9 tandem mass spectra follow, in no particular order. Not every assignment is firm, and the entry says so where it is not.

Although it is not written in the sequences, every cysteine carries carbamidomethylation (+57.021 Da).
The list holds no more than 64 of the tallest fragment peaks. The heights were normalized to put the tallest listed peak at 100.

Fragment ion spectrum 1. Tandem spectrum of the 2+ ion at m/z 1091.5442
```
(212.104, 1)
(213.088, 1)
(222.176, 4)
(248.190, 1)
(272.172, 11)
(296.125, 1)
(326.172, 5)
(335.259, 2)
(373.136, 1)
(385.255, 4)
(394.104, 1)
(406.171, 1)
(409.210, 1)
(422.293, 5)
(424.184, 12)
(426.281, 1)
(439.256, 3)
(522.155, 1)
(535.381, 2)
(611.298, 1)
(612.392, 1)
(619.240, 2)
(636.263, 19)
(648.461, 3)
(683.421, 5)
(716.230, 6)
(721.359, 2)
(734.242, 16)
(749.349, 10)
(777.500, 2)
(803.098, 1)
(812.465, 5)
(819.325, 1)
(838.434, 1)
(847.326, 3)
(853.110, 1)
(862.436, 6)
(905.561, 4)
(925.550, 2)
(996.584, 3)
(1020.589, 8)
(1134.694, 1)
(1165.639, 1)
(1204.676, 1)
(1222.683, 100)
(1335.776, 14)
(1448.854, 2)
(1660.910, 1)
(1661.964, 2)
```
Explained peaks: 1222.683 [y11], 636.263 [b6-H3PO4], 734.242 [b6], 1335.776 [y12], 424.184 [b4-H3PO4], 272.172 [y2], 749.349 [b7-H3PO4], 862.436 [b8-H3PO4], 716.230 [b6-H2O], 812.465 [y7], 683.421 [y6], 326.172 [internal-PDL], 385.255 [y3], 996.584 [y9], 847.326 [b7], 439.256 [internal-PDLL], 925.550 [y8], 1448.854 [y13], 213.088 [b2], 1204.676 [y11-H2O], 394.104 [internal-T(ph)PD], 612.392 [y5]
First choice: (pyro)-QTQT(ph)PDLLPEALEAQVLPR (95%)
PTMs: cyclisation to pyroglutamate on the N-terminus and phosphorylation on T4
Order not fixed by the main ion series: Q1-T2, Q3-D6, P9-E10, Q15-V16, P18-R19

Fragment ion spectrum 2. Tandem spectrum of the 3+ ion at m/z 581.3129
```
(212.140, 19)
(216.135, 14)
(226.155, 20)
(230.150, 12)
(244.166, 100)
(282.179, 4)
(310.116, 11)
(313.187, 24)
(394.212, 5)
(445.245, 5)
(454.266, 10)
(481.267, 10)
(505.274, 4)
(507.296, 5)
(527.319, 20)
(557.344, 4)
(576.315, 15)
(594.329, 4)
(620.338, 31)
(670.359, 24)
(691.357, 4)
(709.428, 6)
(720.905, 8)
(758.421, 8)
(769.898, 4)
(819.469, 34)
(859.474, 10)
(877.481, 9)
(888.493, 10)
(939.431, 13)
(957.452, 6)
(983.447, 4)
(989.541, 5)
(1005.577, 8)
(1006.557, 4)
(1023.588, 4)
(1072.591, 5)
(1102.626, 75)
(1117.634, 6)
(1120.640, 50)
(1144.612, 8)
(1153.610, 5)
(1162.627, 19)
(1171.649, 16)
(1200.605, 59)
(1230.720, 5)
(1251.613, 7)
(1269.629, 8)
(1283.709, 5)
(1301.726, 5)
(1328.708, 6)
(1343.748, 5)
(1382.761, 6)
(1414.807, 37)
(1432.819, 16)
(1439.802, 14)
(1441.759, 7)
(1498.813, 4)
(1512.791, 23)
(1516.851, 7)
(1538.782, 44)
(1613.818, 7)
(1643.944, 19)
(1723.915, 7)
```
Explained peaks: 244.166 [y2], 1102.626 [y11-H2O], 1120.640 [y11], 1414.807 [y14-H2O], 313.187 [internal-PSK], 527.319 [y5], 226.155 [y2-H2O], 212.140 [b2-H3PO4], 1432.819 [y14], 216.135 [internal-SK], 310.116 [b2], 758.421 [y15-H3PO4++], 1005.577 [y10-H2O], 1613.818 [y15], 1117.634 [b11-H3PO4], 709.428 [y7-H2O], 507.296 [internal-PSKPP], 1230.720 [y12-H2O], 1301.726 [b13-H3PO4], 394.212 [internal-PPAQ], 1023.588 [y10], 691.357 [b13-H2O++], 1006.557 [y10-NH3], 594.329 [internal-PPAQLS]
First choice: KT(ph)PSKPPAQLSPSVPK (50%); KTPSKPPAQLS(ph)PSVPK (30%); KTPS(ph)KPPAQLSPSVPK (5%)

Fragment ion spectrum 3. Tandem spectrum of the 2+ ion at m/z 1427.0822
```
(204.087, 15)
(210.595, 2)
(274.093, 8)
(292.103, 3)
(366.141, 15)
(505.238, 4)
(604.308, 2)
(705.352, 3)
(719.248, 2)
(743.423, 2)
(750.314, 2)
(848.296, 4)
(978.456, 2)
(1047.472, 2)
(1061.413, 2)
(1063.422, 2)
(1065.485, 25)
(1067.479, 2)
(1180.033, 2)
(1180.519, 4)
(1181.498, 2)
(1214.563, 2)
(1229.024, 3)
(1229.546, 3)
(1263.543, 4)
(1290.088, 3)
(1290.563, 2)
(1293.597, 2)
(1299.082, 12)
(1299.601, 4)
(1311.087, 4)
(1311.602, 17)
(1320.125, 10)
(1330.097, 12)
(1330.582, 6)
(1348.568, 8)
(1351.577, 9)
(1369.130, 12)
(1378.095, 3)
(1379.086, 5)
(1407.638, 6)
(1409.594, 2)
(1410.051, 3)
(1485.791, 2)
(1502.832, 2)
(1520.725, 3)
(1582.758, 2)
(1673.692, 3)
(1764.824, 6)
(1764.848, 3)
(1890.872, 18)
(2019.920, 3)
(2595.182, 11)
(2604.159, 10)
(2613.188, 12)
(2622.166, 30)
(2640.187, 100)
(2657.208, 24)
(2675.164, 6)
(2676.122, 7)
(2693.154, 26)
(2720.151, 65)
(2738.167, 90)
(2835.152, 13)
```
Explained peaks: 1065.485 [y11], 1890.872 [y19], 1348.568 [b12-H3PO4], 1407.638 [y14], 1180.519 [y12], 1263.543 [y24-H3PO4++], 505.238 [y5], 705.352 [y7], 1378.095 [p-H3PO4++], 1520.725 [y15], 2019.920 [y20], 1229.024 [y23++], 1293.597 [y13], 1047.472 [y11-H2O], 604.308 [y6], 978.456 [y10]
First choice: QTS(ph)NRS(ph)EPSGEINIDSSGETVGSGER (80%); QT(ph)SNRS(ph)EPSGEINIDSSGETVGSGER (5%); something else (15%)

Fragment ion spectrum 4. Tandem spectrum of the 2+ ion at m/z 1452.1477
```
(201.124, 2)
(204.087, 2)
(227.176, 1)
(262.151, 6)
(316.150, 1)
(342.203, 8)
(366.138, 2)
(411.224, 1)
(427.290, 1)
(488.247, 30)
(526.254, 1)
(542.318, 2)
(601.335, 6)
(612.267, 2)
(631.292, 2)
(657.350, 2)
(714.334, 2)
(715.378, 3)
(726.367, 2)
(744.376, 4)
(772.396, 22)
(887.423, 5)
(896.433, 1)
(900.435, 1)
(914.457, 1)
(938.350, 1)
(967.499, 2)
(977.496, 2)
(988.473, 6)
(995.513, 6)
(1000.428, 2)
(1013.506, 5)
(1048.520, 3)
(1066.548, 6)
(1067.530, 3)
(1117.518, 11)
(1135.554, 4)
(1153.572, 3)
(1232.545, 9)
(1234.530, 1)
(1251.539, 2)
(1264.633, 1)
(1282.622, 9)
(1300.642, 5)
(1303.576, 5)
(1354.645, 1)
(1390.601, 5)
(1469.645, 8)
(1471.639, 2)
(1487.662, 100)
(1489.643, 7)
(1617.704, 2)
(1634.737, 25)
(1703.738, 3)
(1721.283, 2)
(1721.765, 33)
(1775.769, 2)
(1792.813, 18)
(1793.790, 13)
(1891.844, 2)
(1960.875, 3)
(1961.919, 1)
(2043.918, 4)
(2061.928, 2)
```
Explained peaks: 1487.662 [y14], 1721.765 [y16], 488.247 [y4], 1634.737 [y15], 772.396 [y7], 1792.813 [y17], 1117.518 [y10], 1232.545 [y11], 1469.645 [y14-H2O], 342.203 [b3], 988.473 [y9], 601.335 [y5], 262.151 [y2], 1390.601 [y13], 887.423 [y8], 1013.506 [b10-H3PO4], 1303.576 [y12], 744.376 [b7], 715.378 [y6], 1703.738 [y16-H2O], 1960.875 [y19-H3PO4], 1891.844 [y18], 542.318 [b5], 201.124 [internal-LS], 1251.539 [b12-H2O], 726.367 [b7-H2O], 1775.769 [y17-NH3], 2061.928 [y20-H3PO4], 657.350 [b6], 1617.704 [y15-NH3], 316.150 [internal-DLS], 227.176 [b2], 914.457 [b9-H3PO4]
First choice: LLDLSDSTS(ph)VASFPSADETDGNLPESR (60%); LLDLSDST(ph)SVASFPSADETDGNLPESR (35%)

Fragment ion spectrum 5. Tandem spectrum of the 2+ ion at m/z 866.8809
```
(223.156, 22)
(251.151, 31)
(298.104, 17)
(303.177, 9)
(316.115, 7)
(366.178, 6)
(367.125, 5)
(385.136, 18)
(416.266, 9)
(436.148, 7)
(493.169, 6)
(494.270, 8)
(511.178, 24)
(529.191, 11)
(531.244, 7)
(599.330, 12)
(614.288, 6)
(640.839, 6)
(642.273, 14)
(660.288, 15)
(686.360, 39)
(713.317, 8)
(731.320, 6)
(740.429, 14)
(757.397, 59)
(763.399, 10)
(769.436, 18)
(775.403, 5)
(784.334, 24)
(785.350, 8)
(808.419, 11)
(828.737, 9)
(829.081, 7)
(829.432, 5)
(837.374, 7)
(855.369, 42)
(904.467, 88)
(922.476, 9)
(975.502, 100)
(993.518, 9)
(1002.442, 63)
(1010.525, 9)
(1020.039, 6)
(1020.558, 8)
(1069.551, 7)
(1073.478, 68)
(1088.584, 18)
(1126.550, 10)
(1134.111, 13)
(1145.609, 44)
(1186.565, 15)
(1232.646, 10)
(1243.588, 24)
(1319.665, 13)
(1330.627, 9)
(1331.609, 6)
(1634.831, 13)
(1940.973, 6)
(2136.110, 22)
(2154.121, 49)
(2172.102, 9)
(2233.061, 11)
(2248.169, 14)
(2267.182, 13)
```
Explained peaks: 975.502 [y9-H3PO4], 904.467 [y8-H3PO4], 1073.478 [y9], 1002.442 [y8], 757.397 [y7-H3PO4], 1145.609 [y11-H3PO4], 855.369 [y7], 686.360 [y6-H3PO4], 1243.588 [y11], 784.334 [y6], 1088.584 [y10-H3PO4], 385.136 [b4-H2O], 298.104 [b3-H2O], 1186.565 [y10], 660.288 [b7], 642.273 [b7-H2O], 1319.665 [y13-H3PO4], 599.330 [y5-H3PO4], 529.191 [b6-H2O], 1232.646 [y12-H3PO4], 303.177 [y2], 416.266 [y3], 1330.627 [y12], 713.317 [b8-H2O], 837.374 [y7-H2O], 316.115 [b3], 731.320 [b8]
First choice: EADSSGLAFASNS(ph)LQR (95%)
PTMs: phosphorylation on S13
Order not fixed by the main ion series: E1-D3, S11-S13, Q15-R16

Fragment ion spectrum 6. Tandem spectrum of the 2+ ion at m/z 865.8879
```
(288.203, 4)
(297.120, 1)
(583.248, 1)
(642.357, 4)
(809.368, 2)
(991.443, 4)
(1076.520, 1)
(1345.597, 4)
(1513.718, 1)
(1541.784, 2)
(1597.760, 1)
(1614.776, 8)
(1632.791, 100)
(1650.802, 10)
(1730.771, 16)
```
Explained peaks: 1730.771 [p], 991.443 [b9-H3PO4], 288.203 [y2], 642.357 [y6], 1345.597 [b13-H3PO4], 809.368 [y7]
First choice: FCSNSGRLS(ph)GPAELR (40%); FCS(ph)NSGRLSGPAELR (10%); FCSNS(ph)GRLSGPAELR (10%); something else (40%)

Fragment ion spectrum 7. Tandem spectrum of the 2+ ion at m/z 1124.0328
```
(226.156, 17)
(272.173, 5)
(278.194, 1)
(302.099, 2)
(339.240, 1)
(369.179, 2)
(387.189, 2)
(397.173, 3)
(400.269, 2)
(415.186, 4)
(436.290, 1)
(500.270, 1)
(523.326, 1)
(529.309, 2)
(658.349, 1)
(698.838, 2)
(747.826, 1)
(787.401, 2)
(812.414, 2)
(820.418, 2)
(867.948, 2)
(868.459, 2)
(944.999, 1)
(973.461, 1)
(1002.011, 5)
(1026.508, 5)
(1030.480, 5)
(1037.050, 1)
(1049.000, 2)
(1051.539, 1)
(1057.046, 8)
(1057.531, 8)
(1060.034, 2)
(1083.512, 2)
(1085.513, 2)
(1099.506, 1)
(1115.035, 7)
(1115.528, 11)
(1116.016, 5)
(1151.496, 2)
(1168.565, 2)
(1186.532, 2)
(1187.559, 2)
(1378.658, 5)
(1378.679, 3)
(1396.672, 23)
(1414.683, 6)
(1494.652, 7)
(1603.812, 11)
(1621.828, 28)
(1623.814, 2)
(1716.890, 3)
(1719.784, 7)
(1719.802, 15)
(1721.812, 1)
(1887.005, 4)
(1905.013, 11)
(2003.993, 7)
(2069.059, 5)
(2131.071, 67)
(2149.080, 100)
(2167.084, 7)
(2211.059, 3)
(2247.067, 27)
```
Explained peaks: 1621.828 [y15-H3PO4], 2247.067 [p], 1396.672 [y13-H3PO4], 1719.802 [y15], 1115.528 [p-NH3++], 1905.013 [y18-H3PO4], 1494.652 [y13], 1115.035 [p-H2O++], 1030.480 [y9], 272.173 [y2], 1002.011 [y18++], 415.186 [b4], 397.173 [b4-H2O], 698.838 [y13-H3PO4++], 1186.532 [y11-H3PO4], 529.309 [y4], 400.269 [y3], 387.189 [a4], 302.099 [b3], 867.948 [y16-H3PO4++], 787.401 [y6], 973.461 [y8], 436.290 [internal-LPKP], 747.826 [y13++], 339.240 [internal-LPK], 658.349 [y5], 1099.506 [y10-H3PO4], 523.326 [internal-PKPLS]
First choice: EDGLLPKPLSS(ph)GGEEEEKPR (75%); EDGLLPKPLS(ph)SGGEEEEKPR (25%)

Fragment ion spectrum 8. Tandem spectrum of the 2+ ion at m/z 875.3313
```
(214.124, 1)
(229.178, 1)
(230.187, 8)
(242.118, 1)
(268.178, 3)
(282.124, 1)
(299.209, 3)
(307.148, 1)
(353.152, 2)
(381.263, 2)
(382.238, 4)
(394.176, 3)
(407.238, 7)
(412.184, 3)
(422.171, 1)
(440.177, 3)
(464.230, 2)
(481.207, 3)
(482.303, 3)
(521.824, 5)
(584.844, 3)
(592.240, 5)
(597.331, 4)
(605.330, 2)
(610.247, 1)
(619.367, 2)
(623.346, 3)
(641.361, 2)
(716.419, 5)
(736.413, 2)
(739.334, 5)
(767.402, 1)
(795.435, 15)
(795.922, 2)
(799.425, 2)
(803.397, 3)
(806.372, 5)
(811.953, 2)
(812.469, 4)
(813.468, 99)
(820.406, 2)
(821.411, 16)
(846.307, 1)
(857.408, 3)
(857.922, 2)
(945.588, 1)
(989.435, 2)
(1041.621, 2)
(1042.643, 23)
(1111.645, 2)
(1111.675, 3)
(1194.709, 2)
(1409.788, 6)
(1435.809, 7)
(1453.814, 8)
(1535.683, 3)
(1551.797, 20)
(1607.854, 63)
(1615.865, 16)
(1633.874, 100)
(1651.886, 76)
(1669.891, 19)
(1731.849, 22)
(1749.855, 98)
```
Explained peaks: 806.372 [y7], 481.207 [y4], 394.176 [y3], 464.230 [b5-H3PO4], 989.435 [y9-H3PO4], 307.148 [y2], 282.124 [b3], 846.307 [b8-H3PO4]
First choice: GHSS(ph)LTNS(ph)PLDSSCK (60%); GHSSLT(ph)NS(ph)PLDSSCK (10%); GHS(ph)SLTNS(ph)PLDSSCK (10%); something else (20%)

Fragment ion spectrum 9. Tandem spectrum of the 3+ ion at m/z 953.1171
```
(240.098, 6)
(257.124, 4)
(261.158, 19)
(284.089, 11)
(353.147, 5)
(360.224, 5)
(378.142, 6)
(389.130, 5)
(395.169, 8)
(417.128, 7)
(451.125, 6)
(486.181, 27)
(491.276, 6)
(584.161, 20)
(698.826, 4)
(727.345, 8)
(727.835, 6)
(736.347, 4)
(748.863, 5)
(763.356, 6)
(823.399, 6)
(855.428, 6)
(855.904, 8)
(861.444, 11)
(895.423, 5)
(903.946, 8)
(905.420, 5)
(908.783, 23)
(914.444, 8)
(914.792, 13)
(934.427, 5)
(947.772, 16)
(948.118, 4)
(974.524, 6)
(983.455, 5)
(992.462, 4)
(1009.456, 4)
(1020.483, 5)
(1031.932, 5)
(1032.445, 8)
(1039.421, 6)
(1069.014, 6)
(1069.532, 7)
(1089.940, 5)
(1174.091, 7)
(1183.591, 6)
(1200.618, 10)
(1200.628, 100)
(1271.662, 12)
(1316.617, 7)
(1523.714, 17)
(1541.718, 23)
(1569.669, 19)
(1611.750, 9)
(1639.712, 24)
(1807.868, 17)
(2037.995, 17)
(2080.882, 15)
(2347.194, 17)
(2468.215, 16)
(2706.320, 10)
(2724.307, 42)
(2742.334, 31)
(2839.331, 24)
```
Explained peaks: 1639.712 [b14-H2O], 261.158 [y2], 1569.669 [b13-NH3], 2037.995 [y18], 2347.194 [y21], 1271.662 [y12], 861.444 [y8], 1200.618 [y11], 1174.091 [y21++], 1069.014 [y19++], 378.142 [internal-S(ph)PL], 1183.591 [y11-NH3], 974.524 [y9], 240.098 [b2-NH3], 360.224 [y3], 257.124 [b2]
First choice: QQSS(ph)PLVNKEEEHAPELSANQTVNK (65%); QQS(ph)SPLVNKEEEHAPELSANQTVNK (20%)

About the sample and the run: Organism of origin: Homo sapiens. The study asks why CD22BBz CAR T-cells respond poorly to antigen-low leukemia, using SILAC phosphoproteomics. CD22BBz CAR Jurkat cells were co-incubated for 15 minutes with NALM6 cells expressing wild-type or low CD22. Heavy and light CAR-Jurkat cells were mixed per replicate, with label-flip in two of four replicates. Digestion protease: trypsin. Data were collected on Q Exactive HF-X. Peaks come from MaxQuant's processed lists, in which most multiply charged fragments are given as 1+.